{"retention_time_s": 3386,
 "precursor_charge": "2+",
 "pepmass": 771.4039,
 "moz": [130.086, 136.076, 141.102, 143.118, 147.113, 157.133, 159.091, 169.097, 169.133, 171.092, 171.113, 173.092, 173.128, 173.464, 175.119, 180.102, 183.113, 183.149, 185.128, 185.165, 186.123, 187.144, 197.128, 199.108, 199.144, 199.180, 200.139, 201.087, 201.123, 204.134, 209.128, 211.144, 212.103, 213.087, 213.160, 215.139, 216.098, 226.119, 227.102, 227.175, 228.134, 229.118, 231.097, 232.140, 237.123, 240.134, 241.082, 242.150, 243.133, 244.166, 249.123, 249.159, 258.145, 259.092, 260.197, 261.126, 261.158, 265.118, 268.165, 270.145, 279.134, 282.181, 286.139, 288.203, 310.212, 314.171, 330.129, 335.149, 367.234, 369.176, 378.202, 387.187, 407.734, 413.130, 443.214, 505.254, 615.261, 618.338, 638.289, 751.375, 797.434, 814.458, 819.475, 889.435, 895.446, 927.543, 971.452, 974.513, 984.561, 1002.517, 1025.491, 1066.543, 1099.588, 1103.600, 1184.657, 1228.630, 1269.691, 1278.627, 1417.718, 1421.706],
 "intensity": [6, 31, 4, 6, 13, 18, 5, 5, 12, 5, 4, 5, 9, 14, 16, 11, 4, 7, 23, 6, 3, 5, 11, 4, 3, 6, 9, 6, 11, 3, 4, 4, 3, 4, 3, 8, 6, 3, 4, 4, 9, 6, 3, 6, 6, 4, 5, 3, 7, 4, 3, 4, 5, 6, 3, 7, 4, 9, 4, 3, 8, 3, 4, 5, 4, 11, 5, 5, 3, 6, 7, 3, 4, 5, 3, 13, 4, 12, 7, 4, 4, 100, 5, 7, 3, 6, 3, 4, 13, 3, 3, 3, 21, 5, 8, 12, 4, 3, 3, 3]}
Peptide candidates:
- LAEEN[Deamidated]GIPVLGIC[Carbamidomethyl]R (high)
Molecular formula: C66H112N18O22S | Intensity explained: 38% | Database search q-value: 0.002 | Order not shown by the fragments: L1-A2, P8-V9, G11-I12
Labelled peaks: {"157.13": "a2", "175.12": "y1", "185.13": "b2", "268.17": "internal-GIP", "286.14": "internal-N[Deamidated]GI", "310.21": "internal-IPV", "314.17": "b3", "330.13": "internal-AEE", "335.15": "y2", "367.23": "internal-GIPV", "407.73": "y7^2", "443.21": "b4", "505.25": "y4", "615.26": "b6", "618.34": "y5", "797.43": "y7-17", "814.46": "y7", "927.54": "y8", "984.56": "y9", "1099.59": "y10", "1228.63": "y11"}

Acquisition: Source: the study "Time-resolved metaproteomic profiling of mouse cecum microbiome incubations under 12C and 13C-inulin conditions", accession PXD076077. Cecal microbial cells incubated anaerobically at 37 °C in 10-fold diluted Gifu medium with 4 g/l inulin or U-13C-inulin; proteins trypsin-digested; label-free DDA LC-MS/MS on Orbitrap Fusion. The protein sample was treated with trypsin for digestion. Acquired on Orbitrap Fusion with HCD.